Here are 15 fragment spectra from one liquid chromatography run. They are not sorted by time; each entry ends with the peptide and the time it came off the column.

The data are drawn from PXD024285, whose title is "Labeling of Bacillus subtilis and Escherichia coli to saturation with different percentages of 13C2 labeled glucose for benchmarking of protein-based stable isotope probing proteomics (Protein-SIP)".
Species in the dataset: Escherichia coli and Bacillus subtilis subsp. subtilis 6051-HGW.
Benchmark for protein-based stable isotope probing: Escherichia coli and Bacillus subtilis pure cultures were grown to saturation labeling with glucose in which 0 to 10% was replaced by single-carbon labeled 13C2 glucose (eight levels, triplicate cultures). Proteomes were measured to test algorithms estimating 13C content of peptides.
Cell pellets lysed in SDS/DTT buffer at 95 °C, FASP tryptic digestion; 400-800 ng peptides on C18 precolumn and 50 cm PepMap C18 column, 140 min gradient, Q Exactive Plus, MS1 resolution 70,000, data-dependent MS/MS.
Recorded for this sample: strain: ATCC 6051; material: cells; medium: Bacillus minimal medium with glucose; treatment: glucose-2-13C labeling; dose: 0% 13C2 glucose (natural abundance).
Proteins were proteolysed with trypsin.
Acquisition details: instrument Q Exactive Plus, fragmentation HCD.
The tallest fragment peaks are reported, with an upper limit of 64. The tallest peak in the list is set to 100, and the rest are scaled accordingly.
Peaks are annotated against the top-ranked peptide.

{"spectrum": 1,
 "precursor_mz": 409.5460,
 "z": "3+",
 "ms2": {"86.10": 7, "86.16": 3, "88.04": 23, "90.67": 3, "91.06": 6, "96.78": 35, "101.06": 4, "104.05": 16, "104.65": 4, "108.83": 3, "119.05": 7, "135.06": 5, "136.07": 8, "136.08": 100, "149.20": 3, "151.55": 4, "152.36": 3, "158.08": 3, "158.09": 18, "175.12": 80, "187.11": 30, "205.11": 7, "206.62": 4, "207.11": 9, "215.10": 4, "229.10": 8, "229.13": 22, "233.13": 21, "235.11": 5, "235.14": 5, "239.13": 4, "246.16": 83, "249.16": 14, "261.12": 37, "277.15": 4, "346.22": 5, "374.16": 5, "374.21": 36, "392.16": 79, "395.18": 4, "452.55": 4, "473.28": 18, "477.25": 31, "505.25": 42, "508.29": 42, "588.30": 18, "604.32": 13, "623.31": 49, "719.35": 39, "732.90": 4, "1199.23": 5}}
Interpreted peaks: {"immonium L/I": 86.10, "immonium D": 88.04, "immonium M": 104.05, "immonium Y": 136.08, "y1-NH3+": 158.09, "y1+": 175.12, "internal VD-CO": 187.11, "y3++": 205.11, "internal YA-CO": 207.11, "internal VD": 215.10, "b2+": 229.10, "y2-NH3+": 229.13, "internal PY-CO": 233.13, "internal YA": 235.11, "y2+": 246.16, "internal YI-CO": 249.16, "internal PY": 261.12, "internal YI": 277.15, "internal PYI": 374.21, "b3+": 392.16, "internal PYIV": 473.28, "a4+": 477.25, "b4+": 505.25, "y4+": 508.29, "internal PYIVD": 588.30, "b5+": 604.32, "y5+": 623.31, "b6+": 719.35}
Peptide: MPYIVDVYAR
Probability correct: 99%
Retention time: 82.8 min

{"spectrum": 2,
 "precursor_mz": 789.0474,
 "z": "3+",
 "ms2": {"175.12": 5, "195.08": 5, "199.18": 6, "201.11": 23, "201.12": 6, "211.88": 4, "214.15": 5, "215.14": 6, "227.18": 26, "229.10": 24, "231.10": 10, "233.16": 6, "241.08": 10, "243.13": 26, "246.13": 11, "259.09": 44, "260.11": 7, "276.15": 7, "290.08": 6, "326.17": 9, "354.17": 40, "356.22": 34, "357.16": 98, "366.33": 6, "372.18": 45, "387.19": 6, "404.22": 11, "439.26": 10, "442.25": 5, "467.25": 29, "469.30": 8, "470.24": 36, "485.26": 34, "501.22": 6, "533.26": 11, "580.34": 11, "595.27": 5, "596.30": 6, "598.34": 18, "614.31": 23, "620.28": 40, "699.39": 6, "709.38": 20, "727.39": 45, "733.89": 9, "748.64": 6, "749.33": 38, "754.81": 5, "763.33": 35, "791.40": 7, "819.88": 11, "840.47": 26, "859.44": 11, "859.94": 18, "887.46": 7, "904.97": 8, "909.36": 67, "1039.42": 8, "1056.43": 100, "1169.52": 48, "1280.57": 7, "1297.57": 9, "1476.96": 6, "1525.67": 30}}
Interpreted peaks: {"internal IL-CO": 199.18, "internal PM-CO": 201.11, "internal EI-CO": 215.14, "internal IL": 227.18, "internal PM": 229.10, "a2+": 231.10, "b2-H2O+": 241.08, "internal EI": 243.13, "b2+": 259.09, "internal MQ": 260.11, "y2+": 276.15, "internal C[Carbamidomethyl]E": 290.08, "b3-H2O+": 354.17, "internal EIL": 356.22, "internal PMQ": 357.16, "b3+": 372.18, "y3-NH3+": 387.19, "y3+": 404.22, "b4-H2O+": 467.25, "internal EILL": 469.30, "internal IPMQ": 470.24, "b4+": 485.26, "y4+": 533.26, "b5-H2O+": 580.34, "b5+": 598.34, "y5+": 620.28, "a6+": 699.39, "b6-H2O+": 709.38, "b6+": 727.39, "y6+": 749.33, "y12-NH3++": 754.81, "y12++": 763.33, "y13++": 819.88, "b7+": 840.47, "y7+": 909.36, "y8-NH3+": 1039.42, "y8+": 1056.43, "y9+": 1169.52, "y10+": 1297.57, "y12+": 1525.67}
Peptide: EEILLEIPMQIFC[Carbamidomethyl]ESEQEK
Probability correct: 99%
Retention time: 119.8 min

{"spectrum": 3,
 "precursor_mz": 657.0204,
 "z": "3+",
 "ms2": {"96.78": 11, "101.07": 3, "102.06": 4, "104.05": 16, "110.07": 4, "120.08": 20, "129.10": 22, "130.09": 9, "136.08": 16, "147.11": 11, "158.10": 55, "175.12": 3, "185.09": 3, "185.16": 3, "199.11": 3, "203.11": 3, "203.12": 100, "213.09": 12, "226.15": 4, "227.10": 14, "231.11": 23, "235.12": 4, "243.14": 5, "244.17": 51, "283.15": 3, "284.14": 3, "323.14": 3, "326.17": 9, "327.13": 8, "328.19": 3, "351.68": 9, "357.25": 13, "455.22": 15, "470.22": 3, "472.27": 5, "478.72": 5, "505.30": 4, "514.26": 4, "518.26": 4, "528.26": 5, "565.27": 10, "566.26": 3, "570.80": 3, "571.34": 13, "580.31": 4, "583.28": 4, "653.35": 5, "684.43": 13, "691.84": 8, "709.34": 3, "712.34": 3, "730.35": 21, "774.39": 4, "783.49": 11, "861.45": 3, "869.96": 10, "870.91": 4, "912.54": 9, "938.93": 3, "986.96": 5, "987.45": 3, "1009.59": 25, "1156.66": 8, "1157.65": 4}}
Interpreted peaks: {"immonium Q": 101.07, "immonium E": 102.06, "immonium M": 104.05, "immonium F": 120.08, "y1-H2O+": 129.10, "y1-NH3+": 130.09, "y1+": 147.11, "internal PD-CO": 185.09, "internal PE-CO": 199.11, "a2+": 203.12, "internal PD": 213.09, "y2-H2O+": 226.15, "internal PE": 227.10, "b2+": 231.11, "internal NK": 243.14, "y2+": 244.17, "internal PEV": 326.17, "internal PDN": 327.13, "internal LVD": 328.19, "y3+": 357.25, "internal PDNK": 455.22, "y4+": 472.27, "y9++": 505.30, "y5+": 571.34, "y15+++": 580.31, "internal PDNKQ": 583.28, "internal PEVLVD": 653.35, "y6+": 684.43, "internal PDNKQF": 730.35, "y7+": 783.49, "y15-NH3++": 861.45, "y15++": 869.96, "y8+": 912.54, "y9+": 1009.59, "y10+": 1156.66}
Peptide: MVPDNKQFPEVLVDLPK
Probability correct: 99%
Retention time: 88.2 min

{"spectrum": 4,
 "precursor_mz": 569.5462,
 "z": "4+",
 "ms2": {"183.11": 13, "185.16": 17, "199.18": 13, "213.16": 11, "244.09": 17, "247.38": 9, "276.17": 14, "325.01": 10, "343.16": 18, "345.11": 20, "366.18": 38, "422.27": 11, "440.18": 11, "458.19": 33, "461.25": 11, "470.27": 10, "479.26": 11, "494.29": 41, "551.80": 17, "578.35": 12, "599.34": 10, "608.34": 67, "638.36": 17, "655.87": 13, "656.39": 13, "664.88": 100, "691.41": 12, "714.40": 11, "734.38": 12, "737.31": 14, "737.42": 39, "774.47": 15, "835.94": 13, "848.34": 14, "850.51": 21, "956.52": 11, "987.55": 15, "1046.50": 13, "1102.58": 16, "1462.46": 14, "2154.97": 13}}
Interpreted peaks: {"internal VI-CO": 185.16, "internal VI": 213.16, "internal DQ": 244.09, "internal FK": 276.17, "b4+": 343.16, "internal GGDD": 345.11, "internal IDH": 366.18, "y3+": 422.27, "b5-H2O+": 440.18, "b5+": 458.19, "internal IIDH": 479.26, "y8++": 494.29, "y9++": 551.80, "y10-H2O++": 599.34, "y10++": 608.34, "y5+": 638.36, "y11-H2O++": 655.87, "y11++": 664.88, "y6+": 737.42, "b8+": 848.34, "y7+": 850.51, "y8+": 987.55, "y9+": 1102.58}
Peptide: LGGDDFDQVIIDHLVSEFKK
Probability correct: 99%
Retention time: 108.6 min

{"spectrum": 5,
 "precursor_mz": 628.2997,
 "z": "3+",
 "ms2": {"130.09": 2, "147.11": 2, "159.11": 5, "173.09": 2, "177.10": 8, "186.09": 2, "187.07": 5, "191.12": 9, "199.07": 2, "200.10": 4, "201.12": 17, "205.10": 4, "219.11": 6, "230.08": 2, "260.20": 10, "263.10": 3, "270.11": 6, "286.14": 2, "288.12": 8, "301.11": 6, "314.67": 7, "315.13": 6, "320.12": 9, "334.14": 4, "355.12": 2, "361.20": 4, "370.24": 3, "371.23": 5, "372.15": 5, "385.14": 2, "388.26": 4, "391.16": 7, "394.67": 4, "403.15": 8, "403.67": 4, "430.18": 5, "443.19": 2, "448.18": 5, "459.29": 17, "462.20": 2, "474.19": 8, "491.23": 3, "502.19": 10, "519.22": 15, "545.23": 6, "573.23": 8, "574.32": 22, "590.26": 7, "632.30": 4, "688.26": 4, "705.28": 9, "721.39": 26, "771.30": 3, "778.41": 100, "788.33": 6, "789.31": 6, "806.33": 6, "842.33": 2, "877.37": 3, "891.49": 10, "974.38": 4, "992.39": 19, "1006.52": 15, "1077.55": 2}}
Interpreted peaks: {"y1-NH3+": 130.09, "y1+": 147.11, "internal TA": 173.09, "internal GF-CO": 177.10, "internal NA": 186.09, "internal AD": 187.07, "a2+": 191.12, "internal AQ": 200.10, "internal GF": 205.10, "b2+": 219.11, "internal DN": 230.08, "y2+": 260.20, "internal FD": 263.10, "internal ADT-H2O": 270.11, "internal DIG": 286.14, "internal ADT": 288.12, "internal ADN": 301.11, "internal DAQ": 315.13, "internal GFD": 320.12, "b3+": 334.14, "y6++": 361.20, "y3-H2O+": 370.24, "y3-NH3+": 371.23, "internal ADNA": 372.15, "y3+": 388.26, "internal GFDA": 391.16, "b4+": 448.18, "y4+": 459.29, "internal FDAQ": 462.20, "a5+": 491.23, "b5-NH3+": 502.19, "b5+": 519.22, "b6-NH3+": 573.23, "y5+": 574.32, "b6+": 590.26, "b7-NH3+": 688.26, "b7+": 705.28, "y6+": 721.39, "y7+": 778.41, "b8-H2O+": 788.33, "b8-NH3+": 789.31, "b8+": 806.33, "b9+": 877.37, "y8+": 891.49, "b10-H2O+": 974.38, "b10+": 992.39, "y9+": 1006.52, "y10+": 1077.55}
Peptide: FADNAADTADIGFDAQLK
Probability correct: 99%
Retention time: 107.3 min

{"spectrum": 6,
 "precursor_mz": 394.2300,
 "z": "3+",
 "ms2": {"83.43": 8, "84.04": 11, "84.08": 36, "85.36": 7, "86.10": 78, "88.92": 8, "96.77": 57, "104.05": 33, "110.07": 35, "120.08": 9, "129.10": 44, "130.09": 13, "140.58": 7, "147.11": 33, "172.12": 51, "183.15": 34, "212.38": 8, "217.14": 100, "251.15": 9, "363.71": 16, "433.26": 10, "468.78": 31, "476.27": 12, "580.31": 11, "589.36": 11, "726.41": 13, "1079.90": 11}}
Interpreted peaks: {"immonium E-H2O": 84.04, "immonium K-NH3": 84.08, "immonium L/I": 86.10, "immonium M": 104.05, "immonium H": 110.07, "y1-H2O+": 129.10, "y1-NH3+": 130.09, "y1+": 147.11, "a2+": 217.14, "internal LH": 251.15, "y6++": 363.71, "y8++": 468.78, "y4+": 476.27, "y5+": 589.36, "y6+": 726.41}
Peptide: MLPLHISLEK
Probability correct: 99%
Retention time: 71.7 min

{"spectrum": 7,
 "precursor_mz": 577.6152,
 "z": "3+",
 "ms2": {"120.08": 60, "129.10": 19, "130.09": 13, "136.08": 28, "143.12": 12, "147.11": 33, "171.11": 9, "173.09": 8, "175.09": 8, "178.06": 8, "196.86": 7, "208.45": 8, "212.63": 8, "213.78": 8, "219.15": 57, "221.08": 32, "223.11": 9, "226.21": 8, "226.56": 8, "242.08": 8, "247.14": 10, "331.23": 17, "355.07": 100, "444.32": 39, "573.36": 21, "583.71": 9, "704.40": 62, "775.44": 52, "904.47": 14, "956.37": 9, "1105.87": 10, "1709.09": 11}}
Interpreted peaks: {"immonium F": 120.08, "y1-H2O+": 129.10, "y1-NH3+": 130.09, "immonium Y": 136.08, "y1+": 147.11, "a2+": 219.15, "b2+": 247.14, "y3+": 331.23, "y4+": 444.32, "y5+": 573.36, "y6+": 704.40, "y7+": 775.44, "y8+": 904.47}
Peptide: VFYSDSGAEAMEIALK
Probability correct: 99%
Retention time: 89.9 min

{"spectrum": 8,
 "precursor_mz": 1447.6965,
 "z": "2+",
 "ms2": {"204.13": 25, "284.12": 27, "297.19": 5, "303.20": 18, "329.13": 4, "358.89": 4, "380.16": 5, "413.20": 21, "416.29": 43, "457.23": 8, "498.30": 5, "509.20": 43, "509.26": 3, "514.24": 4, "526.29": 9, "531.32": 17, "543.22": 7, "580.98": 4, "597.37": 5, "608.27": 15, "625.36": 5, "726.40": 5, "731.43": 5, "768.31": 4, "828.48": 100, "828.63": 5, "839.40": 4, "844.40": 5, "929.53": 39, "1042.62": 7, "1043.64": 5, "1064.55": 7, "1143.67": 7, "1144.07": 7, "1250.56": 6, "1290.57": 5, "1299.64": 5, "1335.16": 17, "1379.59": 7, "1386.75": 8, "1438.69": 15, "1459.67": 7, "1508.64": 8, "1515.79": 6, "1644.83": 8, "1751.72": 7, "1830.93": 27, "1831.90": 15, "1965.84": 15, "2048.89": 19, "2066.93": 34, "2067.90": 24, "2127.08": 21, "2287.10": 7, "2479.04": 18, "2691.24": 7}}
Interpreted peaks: {"y2+": 204.13, "internal PGE": 284.12, "internal PAK": 297.19, "y3+": 303.20, "internal C[Carbamidomethyl]PA": 329.13, "b4+": 380.16, "internal PSLD": 413.20, "y4+": 416.29, "internal C[Carbamidomethyl]PAK": 457.23, "b5+": 509.20, "y5+": 531.32, "internal PGEVC[Carbamidomethyl]": 543.22, "b6+": 608.27, "y7+": 731.43, "b7+": 768.31, "y8+": 828.48, "y9+": 929.53, "y10+": 1042.62, "y11+": 1143.67, "y21++": 1144.07, "b11+": 1250.56, "y25++": 1335.16, "b12+": 1379.59, "y14+": 1386.75, "precursor-H2O++": 1438.69, "b13+": 1508.64, "y15+": 1515.79, "y16+": 1644.83, "b16+": 1751.72, "y17+": 1830.93, "b18+": 1965.84, "b19-H2O+": 2048.89, "b19+": 2066.93, "y20+": 2127.08, "y21+": 2287.10, "b25+": 2691.24}
Peptide: [Gln->pyro-Glu]-QNPGEVC[Carbamidomethyl]PAKWEEGGETLTPSLDLVGK
Probability correct: 99%
Retention time: 100.9 min

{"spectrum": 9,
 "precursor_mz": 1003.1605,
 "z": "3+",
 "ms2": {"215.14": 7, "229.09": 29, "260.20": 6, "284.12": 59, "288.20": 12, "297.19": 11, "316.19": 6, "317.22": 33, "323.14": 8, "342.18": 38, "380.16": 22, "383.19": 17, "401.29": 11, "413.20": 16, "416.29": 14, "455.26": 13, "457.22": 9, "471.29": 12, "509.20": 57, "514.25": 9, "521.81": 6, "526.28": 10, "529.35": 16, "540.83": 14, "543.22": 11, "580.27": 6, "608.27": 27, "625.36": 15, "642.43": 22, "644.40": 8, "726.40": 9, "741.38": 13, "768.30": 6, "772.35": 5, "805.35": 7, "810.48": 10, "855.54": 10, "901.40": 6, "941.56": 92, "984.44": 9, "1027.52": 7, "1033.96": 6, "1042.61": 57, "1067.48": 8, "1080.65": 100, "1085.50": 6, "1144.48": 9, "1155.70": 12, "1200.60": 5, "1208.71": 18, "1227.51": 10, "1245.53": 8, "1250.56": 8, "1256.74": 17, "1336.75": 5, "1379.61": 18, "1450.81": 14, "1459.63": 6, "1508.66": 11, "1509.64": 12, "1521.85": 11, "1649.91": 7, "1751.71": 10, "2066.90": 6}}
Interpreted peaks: {"internal TL": 215.14, "y2+": 260.20, "internal PGE": 284.12, "internal PAK": 297.19, "internal TLT": 316.19, "y3+": 317.22, "b3+": 323.14, "b4+": 380.16, "internal PGEV": 383.19, "internal PSLD": 413.20, "y4+": 416.29, "internal C[Carbamidomethyl]PAK": 457.22, "y9++": 471.29, "b5+": 509.20, "y10++": 521.81, "internal PSLDL": 526.28, "internal PGEVC[Carbamidomethyl]": 543.22, "a6+": 580.27, "b6+": 608.27, "y6+": 644.40, "b7+": 768.30, "y9+": 941.56, "b19++": 1033.96, "y10+": 1042.61, "y11+": 1155.70, "y22++": 1200.60, "b11+": 1250.56, "y12+": 1256.74, "b12+": 1379.61, "b13+": 1508.66, "b16+": 1751.71, "b19+": 2066.90}
Peptide: [Gln->pyro-Glu]-QNPGEVC[Carbamidomethyl]PAKWEEGGETLTPSLDLVGKI
Probability correct: 99%
Probable second peptide in the scan: NNILSQASQAM[Oxidation]LAQANQQPQNVLQLLR (3+, m/z 1003.20): b2+ 229.09, y2+ 288.20, b3+ 342.18, y3+ 401.29, b4+ 455.26, y5+ 642.43, y7+ 855.54, b10+ 1027.52, y9+ 1080.65, y10+ 1208.71, y12+ 1450.81, y13+ 1521.85, y14+ 1649.91
Retention time: 110.0 min

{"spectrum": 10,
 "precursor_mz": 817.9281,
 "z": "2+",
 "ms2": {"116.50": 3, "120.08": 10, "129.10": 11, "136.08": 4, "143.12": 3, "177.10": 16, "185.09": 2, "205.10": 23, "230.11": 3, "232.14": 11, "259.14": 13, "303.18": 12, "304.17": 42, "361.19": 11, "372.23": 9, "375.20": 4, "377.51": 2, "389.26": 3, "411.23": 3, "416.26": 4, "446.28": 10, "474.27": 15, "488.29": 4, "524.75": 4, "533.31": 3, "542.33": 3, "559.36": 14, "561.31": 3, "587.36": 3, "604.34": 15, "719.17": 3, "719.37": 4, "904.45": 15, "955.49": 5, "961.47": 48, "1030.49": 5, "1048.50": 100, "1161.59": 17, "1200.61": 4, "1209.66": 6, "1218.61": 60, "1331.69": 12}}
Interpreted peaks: {"immonium F": 120.08, "a2+": 177.10, "b2+": 205.10, "y2+": 232.14, "y3+": 303.18, "b3+": 304.17, "y4+": 416.26, "a5+": 446.28, "b5+": 474.27, "y11++": 524.75, "a6+": 559.36, "b6+": 587.36, "y6+": 604.34, "y7+": 719.37, "y9+": 904.45, "y10+": 961.47, "y11-H2O+": 1030.49, "y11+": 1048.50, "y12+": 1161.59, "y13-H2O+": 1200.61, "y13+": 1218.61, "y14+": 1331.69}
Peptide: GFVLGISGGQDSTLAGR
Probability correct: 99%
Retention time: 82.9 min

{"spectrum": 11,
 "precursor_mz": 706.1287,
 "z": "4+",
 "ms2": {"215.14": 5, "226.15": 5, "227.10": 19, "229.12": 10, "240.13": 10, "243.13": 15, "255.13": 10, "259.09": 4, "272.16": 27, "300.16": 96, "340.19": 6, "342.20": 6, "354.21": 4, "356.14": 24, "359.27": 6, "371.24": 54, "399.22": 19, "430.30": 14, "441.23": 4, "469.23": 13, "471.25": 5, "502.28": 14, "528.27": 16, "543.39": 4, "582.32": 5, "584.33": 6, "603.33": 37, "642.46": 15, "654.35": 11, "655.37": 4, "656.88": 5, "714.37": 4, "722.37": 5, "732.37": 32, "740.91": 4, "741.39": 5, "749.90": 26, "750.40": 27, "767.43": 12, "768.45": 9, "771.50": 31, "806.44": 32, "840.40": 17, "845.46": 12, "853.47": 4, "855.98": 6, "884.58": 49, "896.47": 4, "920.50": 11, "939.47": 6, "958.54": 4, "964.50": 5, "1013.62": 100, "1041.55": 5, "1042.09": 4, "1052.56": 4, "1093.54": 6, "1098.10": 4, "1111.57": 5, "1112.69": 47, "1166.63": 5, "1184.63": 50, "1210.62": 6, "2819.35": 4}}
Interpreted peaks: {"y4-NH3++": 243.13, "b3+": 272.16, "internal PEI": 340.19, "internal EVL": 342.20, "y3-NH3+": 354.21, "internal PEE": 356.14, "y3+": 371.24, "internal LTPE": 441.23, "internal PEEI": 469.23, "internal LEEV": 471.25, "y4+": 502.28, "y5+": 603.33, "y11++": 656.88, "y6-H2O+": 714.37, "b7-H2O+": 722.37, "y6+": 732.37, "y13-H2O++": 740.91, "y13-NH3++": 741.39, "y13++": 749.90, "y13++ isotope": 750.40, "y14++": 806.44, "y7+": 845.46, "b8+": 853.47, "y15++": 855.98, "y16++": 920.50, "y8+": 958.54, "b9-H2O+": 964.50, "y18++": 1041.55, "b10-H2O+": 1093.54, "y19++": 1098.10, "b10+": 1111.57, "y10-H2O+": 1166.63, "y10+": 1184.63, "b11+": 1210.62}
Peptide: GLTPEEILEEVLGEKPEILETMPVR
Probability correct: 99%
Probable second peptide in the scan: DALVEIEVIALVK (2+, m/z 706.42): b3+ 300.16, y3+ 359.27, b4+ 399.22, y4+ 430.30, b5+ 528.27, y5+ 543.39, y7+ 771.50, y8+ 884.58, y9+ 1013.62, y10+ 1112.69
Retention time: 119.5 min

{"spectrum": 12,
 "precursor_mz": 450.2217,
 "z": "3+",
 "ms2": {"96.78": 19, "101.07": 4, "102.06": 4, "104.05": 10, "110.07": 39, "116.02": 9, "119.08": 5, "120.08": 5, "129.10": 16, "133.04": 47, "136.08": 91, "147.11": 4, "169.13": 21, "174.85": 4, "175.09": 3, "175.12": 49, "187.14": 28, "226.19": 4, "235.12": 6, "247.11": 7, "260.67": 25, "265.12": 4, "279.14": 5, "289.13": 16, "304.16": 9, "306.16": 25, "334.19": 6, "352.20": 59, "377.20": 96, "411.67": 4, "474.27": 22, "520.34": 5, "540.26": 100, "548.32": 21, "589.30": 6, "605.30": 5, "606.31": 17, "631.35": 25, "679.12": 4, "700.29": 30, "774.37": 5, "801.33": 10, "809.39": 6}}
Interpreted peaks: {"immonium M": 104.05, "immonium H": 110.07, "immonium C(cam)": 133.04, "immonium Y": 136.08, "y1+": 175.12, "a2+": 187.14, "internal HP": 235.12, "y2-NH3+": 289.13, "y2+": 306.16, "b3-H2O+": 334.19, "b3+": 352.20, "y3+": 377.20, "y4+": 540.26, "b5+": 548.32, "b6-H2O+": 631.35, "y5+": 700.29, "y6+": 801.33, "b7+": 809.39}
Peptide: TIHPVTC[Carbamidomethyl]YAMR
Probability correct: 99%
Retention time: 50.8 min

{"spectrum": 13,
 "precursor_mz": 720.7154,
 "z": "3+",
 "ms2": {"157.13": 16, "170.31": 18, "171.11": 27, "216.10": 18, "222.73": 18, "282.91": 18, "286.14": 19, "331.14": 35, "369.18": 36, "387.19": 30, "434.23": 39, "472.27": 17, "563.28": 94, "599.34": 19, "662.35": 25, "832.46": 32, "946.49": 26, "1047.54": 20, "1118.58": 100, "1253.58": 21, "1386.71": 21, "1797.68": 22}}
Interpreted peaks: {"b2+": 171.11, "internal TN": 216.10, "b3+": 286.14, "internal LC[Carbamidomethyl]G": 331.14, "b4-H2O+": 369.18, "b4+": 387.19, "y4+": 434.23, "y5+": 563.28, "b6+": 599.34, "y6+": 662.35, "y8+": 832.46, "y9+": 946.49, "y10+": 1047.54, "y11+": 1118.58}
Peptide: GIDTIVLC[Carbamidomethyl]GIATNIGVESTAR
Probability correct: 99%
Retention time: 107.9 min

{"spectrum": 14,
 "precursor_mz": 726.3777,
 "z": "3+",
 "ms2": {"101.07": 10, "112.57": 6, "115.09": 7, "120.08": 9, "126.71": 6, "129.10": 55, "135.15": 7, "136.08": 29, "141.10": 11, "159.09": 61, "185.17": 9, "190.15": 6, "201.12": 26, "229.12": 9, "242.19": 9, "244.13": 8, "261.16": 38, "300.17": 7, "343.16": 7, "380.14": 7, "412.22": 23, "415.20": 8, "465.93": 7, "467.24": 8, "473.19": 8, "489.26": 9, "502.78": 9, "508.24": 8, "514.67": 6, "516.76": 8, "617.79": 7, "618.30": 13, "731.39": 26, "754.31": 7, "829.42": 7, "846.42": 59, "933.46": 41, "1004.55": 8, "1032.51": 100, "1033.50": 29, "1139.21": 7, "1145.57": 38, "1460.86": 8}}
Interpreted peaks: {"immonium Q": 101.07, "y1-H2O+": 129.10, "immonium Y": 136.08, "immonium W": 159.09, "internal DI-CO": 201.12, "internal DI": 229.12, "b2+": 242.19, "y2-NH3+": 244.13, "y2+": 261.16, "internal IW": 300.17, "internal DIN": 343.16, "internal EYS": 380.14, "internal PSQV": 412.22, "y7-NH3++": 415.20, "b8++": 467.24, "internal DIED": 473.19, "y4+": 489.26, "y8-NH3++": 508.24, "b9++": 516.76, "y5+": 618.30, "y6+": 731.39, "y7+": 846.42, "b8+": 933.46, "y8+": 1032.51, "y9+": 1145.57}
Peptide: LKEYSPSQVIWDIEDINK
Probability correct: 99%
Retention time: 93.9 min

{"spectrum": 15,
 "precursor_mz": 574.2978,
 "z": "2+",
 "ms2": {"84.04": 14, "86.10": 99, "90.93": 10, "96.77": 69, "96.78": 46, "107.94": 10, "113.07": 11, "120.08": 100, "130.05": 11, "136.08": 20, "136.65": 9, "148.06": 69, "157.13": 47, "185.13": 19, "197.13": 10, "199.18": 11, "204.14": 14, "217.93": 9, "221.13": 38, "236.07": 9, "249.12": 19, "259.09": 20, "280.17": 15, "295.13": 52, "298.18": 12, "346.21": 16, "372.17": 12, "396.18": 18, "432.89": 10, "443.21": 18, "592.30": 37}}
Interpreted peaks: {"immonium E-H2O": 84.04, "immonium L/I": 86.10, "immonium F": 120.08, "y1-H2O+": 130.05, "y1+": 148.06, "a2+": 157.13, "b2+": 185.13, "internal PV": 197.13, "internal TF-CO": 221.13, "internal TF": 249.12, "internal EE": 259.09, "internal PVT-H2O": 280.17, "y2+": 295.13, "internal PVT": 298.18, "internal LEE": 372.17, "y3+": 396.18, "b4+": 443.21, "y5+": 592.30}
Peptide: ALEELPVTFE
Probability correct: 99%
Retention time: 102.5 min